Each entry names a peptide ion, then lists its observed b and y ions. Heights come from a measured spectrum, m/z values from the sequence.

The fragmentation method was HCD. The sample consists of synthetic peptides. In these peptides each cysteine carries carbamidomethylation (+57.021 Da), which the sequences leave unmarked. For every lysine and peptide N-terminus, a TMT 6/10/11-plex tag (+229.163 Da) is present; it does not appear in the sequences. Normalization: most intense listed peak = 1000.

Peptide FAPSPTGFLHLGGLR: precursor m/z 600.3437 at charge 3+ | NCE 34
175.119 / 140 = y1
288.203 / 20 = y2
326.698 / 610 = y6^2
345.224 / 40 = y3
377.239 / 110 = b1
383.240 / 130 = y7^2
402.246 / 680 = y4
448.276 / 540 = b2
456.774 / 50 = y8^2
485.285 / 120 = y9^2
515.330 / 790 = y5
535.809 / 30 = y10^2
545.328 / 40 = b3
584.335 / 290 = y11^2
627.851 / 20 = y12^2
632.361 / 1000 = b4
642.851 / 250 = b10^2
652.389 / 1000 = y6
676.378 / 60 = y13^2
699.393 / 60 = b11^2
711.896 / 40 = y14^2
727.903 / 20 = b12^2
756.414 / 40 = b13^2
765.473 / 320 = y7
812.956 / 20 = b14^2
830.461 / 90 = b6
887.482 / 440 = b7
912.541 / 110 = y8
969.563 / 320 = y9
1034.551 / 290 = b8
1070.611 / 140 = y10
1147.635 / 240 = b9
1167.663 / 70 = y11
1254.695 / 30 = y12

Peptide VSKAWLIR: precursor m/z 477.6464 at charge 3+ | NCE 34
175.119 / 747 = y1
288.203 / 33 = y2
329.239 / 66 = b1
387.268 / 77 = b3^2
401.287 / 22 = y3
416.271 / 22 = b2
422.786 / 330 = b4^2
508.334 / 44 = y6^2
515.826 / 835 = b5^2
551.850 / 231 = y7^2
572.368 / 1000 = b6^2
587.366 / 33 = y4
628.910 / 417 = b7^2
658.404 / 22 = y5
1102.693 / 22 = y7

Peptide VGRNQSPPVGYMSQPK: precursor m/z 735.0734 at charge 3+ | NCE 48
237.168 / 30 = y2^2
271.684 / 120 = b3^2
328.706 / 110 = b4^2
329.239 / 170 = b1
376.276 / 410 = y1
386.260 / 110 = b2
392.735 / 90 = b5^2
436.251 / 150 = b6^2
473.328 / 1000 = y2
484.777 / 230 = b7^2
533.304 / 220 = b8^2
542.361 / 70 = b3
582.838 / 70 = b9^2
611.349 / 170 = b10^2
656.404 / 110 = b4
688.419 / 70 = y4
692.880 / 30 = b11^2
784.463 / 30 = b5
819.460 / 30 = y5
871.495 / 40 = b6
1039.544 / 20 = y7
1221.690 / 30 = b10

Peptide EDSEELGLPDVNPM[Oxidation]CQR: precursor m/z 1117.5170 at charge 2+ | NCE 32
175.119 / 140 = y1
303.178 / 60 = y2
359.213 / 190 = b1
463.208 / 90 = y3
474.240 / 890 = b2
561.272 / 120 = b3
690.314 / 360 = b4
707.296 / 230 = y5
819.357 / 730 = b5
821.339 / 130 = y6
920.408 / 450 = y7
932.441 / 500 = b6
989.462 / 730 = b7
1035.435 / 40 = y8
1102.547 / 1000 = b8
1132.487 / 460 = y9
1245.571 / 70 = y10
1302.593 / 170 = y11
1314.626 / 430 = b10
1413.695 / 60 = b11
1415.677 / 60 = y12
1527.738 / 110 = b12